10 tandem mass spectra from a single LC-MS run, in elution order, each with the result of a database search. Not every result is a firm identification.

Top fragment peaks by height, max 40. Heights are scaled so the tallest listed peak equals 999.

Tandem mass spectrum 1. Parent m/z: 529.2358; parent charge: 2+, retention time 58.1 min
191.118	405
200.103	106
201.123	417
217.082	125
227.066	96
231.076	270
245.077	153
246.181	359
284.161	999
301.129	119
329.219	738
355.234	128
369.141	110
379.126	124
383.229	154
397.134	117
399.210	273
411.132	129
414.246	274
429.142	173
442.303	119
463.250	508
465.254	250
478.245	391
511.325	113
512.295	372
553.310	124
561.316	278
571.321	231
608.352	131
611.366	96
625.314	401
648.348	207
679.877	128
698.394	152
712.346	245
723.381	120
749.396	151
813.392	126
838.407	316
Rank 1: EDTSFGM[Oxidation]VR (very high)
Precursor mass error: +2.3 ppm
Protein: peptide-methionine (R)-S-oxide reductase (CT0103, Q8KG65)
Position in protein: 130-138
Neutral mass: 1056.457 Da
Interpreted peaks: 217.082 = a2, 227.066 = b2-H2O, 245.077 = b2, 414.246 = y4-CH4SO, 478.245 = y4, 561.316 = y5-CH4SO, 625.314 = y5, 648.348 = y6-CH4SO, 712.346 = y6, 749.396 = y7-CH4SO, 813.392 = y7

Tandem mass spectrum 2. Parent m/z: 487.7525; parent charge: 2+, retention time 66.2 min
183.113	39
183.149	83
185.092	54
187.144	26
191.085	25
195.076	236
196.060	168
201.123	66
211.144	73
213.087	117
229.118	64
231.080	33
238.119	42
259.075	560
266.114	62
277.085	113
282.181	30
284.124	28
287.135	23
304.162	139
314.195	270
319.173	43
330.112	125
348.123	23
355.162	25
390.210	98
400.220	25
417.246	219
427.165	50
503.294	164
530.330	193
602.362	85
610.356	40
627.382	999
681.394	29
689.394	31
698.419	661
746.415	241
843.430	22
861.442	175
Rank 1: EM[Oxidation]APLIER (very high)
Precursor mass error: +0.2 ppm
Protein: Uncharacterized protein (CT2147, Q8KAK9)
Position in protein: 60-67
Neutral mass: 973.490 Da
Interpreted peaks: 183.149 = internal PL-CO, 211.144 = internal PL, 213.087 = b2-CH4SO, 259.075 = b2-H2O, 277.085 = b2, 282.181 = internal APL, 284.124 = b3-CH4SO, 287.135 = y2-NH3, 304.162 = y2, 314.195 = y5 2+, 330.112 = b3-H2O, 348.123 = b3, 400.220 = y3-NH3, 417.246 = y3, 427.165 = b4-H2O, 530.330 = y4, 610.356 = y5-NH3, 627.382 = y5, 681.394 = y6-NH3, 698.419 = y6
Likely interfering peptide: LDGSVLAGSR (2+, m/z 487.77): 229.118 = b2, 319.173 = y3, 390.210 = y4, 503.294 = y5, 602.362 = y6, 689.394 = y7, 746.415 = y8, 861.442 = y9

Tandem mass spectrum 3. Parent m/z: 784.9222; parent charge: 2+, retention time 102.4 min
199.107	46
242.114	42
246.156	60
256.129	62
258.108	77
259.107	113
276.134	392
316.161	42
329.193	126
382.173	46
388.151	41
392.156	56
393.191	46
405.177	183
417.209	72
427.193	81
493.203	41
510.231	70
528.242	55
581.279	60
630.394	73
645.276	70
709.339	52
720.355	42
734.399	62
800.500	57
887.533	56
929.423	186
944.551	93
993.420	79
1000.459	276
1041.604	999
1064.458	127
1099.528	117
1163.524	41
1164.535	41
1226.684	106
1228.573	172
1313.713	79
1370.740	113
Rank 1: TPGSGQPGSGLGLTIAR (very high)
Precursor mass error: -1.3 ppm
Protein: histidine kinase (CT0195, Q8KFX5)
Position in protein: 395-411
Neutral mass: 1567.830 Da
Interpreted peaks: 199.107 = b2, 242.114 = internal PGS, 246.156 = y2, 256.129 = b3, 382.173 = b5-H2O, 427.193 = internal PGSGQ, 510.231 = b6-H2O, 528.242 = b6, 630.394 = y6, 734.399 = y16 2+, 800.500 = y8, 887.533 = y9, 944.551 = y10, 1041.604 = y11, 1226.684 = y13, 1313.713 = y14, 1370.740 = y15

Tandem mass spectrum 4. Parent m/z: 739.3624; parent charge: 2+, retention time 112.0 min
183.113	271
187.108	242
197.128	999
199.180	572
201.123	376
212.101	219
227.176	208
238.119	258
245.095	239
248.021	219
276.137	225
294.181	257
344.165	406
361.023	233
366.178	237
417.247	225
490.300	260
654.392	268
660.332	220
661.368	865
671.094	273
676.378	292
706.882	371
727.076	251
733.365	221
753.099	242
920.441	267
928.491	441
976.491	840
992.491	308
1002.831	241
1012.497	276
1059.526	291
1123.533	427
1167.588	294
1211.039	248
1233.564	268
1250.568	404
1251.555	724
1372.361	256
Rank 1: GTPVM[Oxidation]PSMPGNVFK (moderate); alternatively GTPVMPSM[Oxidation]PGNVFK (very low)
Protein: Oxaloacetate decarboxylase, alpha subunit (oadA, Q8KE56)
Position in protein: 558-571
Neutral mass: 1476.710 Da
Interpreted peaks, taking the likeliest candidate: 238.119 = b3-H2O, 294.181 = y2, 344.165 = internal PVM[Oxidation], 660.332 = y12 2+, 661.368 = y6, 976.491 = y9, 1059.526 = y10-CH4SO, 1123.533 = y10

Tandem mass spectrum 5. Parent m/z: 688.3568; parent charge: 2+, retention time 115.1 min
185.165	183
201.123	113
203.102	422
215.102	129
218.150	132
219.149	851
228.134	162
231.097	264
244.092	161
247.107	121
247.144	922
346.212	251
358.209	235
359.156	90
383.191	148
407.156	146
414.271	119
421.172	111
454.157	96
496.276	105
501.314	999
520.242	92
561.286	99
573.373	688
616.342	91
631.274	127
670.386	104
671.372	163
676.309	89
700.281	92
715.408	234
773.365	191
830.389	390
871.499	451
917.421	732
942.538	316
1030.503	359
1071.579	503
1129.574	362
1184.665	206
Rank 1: FVVLSGPDDLDAK (very high)
Precursor mass error: -2.9 ppm
Protein: Heptosyltransferase (CT0221, Q8KFV0)
Position in protein: 337-349
Neutral mass: 1374.699 Da
Interpreted peaks: 201.123 = y2-NH3, 218.150 = y2, 219.149 = a2, 247.144 = b2, 346.212 = b3, 561.286 = y5, 676.309 = y6, 773.365 = y7, 830.389 = y8, 917.421 = y9, 1030.503 = y10, 1129.574 = y11

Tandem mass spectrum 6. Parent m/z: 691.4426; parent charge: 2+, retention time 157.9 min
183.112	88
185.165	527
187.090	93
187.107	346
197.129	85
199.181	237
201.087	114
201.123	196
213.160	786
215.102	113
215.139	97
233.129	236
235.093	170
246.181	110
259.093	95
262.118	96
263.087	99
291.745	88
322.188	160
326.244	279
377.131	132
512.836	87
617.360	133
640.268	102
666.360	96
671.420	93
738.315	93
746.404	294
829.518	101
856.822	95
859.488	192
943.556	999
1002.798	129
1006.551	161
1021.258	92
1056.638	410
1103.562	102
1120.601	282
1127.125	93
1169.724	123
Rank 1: VLIIGGGLAGLTAVK (high)
Precursor mass error: +0.2 ppm
Protein: Phytoene desaturase (CT0807, Q8KE83)
Position in protein: 11-25
Neutral mass: 1380.871 Da
Interpreted peaks: 185.165 = a2, 197.129 = internal LT-H2O, 213.160 = b2, 215.139 = internal LT, 246.181 = y2, 326.244 = b3, 829.518 = y9, 943.556 = y11, 1056.638 = y12, 1169.724 = y13

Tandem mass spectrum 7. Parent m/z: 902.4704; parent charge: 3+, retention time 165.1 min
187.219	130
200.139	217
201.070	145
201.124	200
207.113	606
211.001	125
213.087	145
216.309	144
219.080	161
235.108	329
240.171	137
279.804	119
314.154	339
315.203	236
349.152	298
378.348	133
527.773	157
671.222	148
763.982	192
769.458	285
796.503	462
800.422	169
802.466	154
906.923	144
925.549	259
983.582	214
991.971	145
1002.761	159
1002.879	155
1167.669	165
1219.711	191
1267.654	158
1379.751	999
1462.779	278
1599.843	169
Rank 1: MSLAGVDVGLVHM[Oxidation]PDEIEPVAIQLR (low)
Neutral mass: 2704.389 Da
Interpreted peaks: 201.070 = b2-H2O, 219.080 = b2, 314.154 = b3-H2O, 796.503 = y7, 925.549 = y8, 1167.669 = y10, 1379.751 = y12, 1462.779 = y13-CH4SO, 1599.843 = y14-CH4SO

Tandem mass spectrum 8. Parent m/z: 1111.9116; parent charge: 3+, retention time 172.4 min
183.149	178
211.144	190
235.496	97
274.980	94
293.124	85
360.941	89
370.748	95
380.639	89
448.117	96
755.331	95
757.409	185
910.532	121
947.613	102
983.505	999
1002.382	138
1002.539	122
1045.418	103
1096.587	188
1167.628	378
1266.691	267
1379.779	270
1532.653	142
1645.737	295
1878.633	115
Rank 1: AVDQGINEYHSSSSGLPLVLVALPEHQGLFR (high)
Precursor mass error: -0.7 ppm
Protein: Uncharacterized protein (CT2147, Q8KAK9)
Position in protein: 207-237
Neutral mass: 3332.713 Da
Interpreted peaks: 183.149 = internal LP-CO, 211.144 = internal LP, 757.409 = y6, 983.505 = y8, 1096.587 = y9, 1167.628 = y10, 1266.691 = y11, 1379.779 = y12, 1532.653 = b15, 1645.737 = b16

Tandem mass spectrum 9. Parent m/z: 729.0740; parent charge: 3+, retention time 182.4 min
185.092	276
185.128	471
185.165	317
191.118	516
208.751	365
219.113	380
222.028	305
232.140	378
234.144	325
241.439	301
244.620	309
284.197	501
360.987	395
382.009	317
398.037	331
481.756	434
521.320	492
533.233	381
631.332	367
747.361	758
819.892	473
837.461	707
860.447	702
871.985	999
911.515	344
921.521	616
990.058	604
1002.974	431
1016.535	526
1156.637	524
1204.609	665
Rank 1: ALVISLDGVLTSGVITLDGEGR (high)
Precursor mass error: +0.0 ppm
Protein: 3-deoxy-D-manno-octulosonate 8-phosphate phosphatase (CT0087, Q8KG81)
Position in protein: 29-50
Neutral mass: 2184.200 Da
Interpreted peaks: 185.128 = b2, 232.140 = y2, 284.197 = b3, 533.233 = y5, 747.361 = y7, 860.447 = y8, 1016.535 = y10, 1204.609 = y12

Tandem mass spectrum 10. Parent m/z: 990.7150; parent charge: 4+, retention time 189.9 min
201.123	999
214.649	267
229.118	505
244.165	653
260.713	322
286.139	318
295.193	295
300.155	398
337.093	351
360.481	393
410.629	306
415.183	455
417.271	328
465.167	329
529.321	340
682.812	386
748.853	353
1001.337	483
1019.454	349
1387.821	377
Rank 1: DLGEITIEEIDKWFDTGLEHEGWNLHYDSWSPK (low)
Neutral mass: 3958.831 Da
Interpreted peaks: 201.123 = a2, 229.118 = b2, 244.165 = y2, 286.139 = b3, 300.155 = internal LGE, 415.183 = b4, 1019.454 = y8

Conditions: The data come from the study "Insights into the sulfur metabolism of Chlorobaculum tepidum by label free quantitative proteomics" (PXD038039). The sample was prepared from Chlorobaculum tepidum TLS. Sample conditions: material: whole cell lysate; time: 40 hours post incubation. Digestion: trypsin. MS2 fragmentation method: HCD.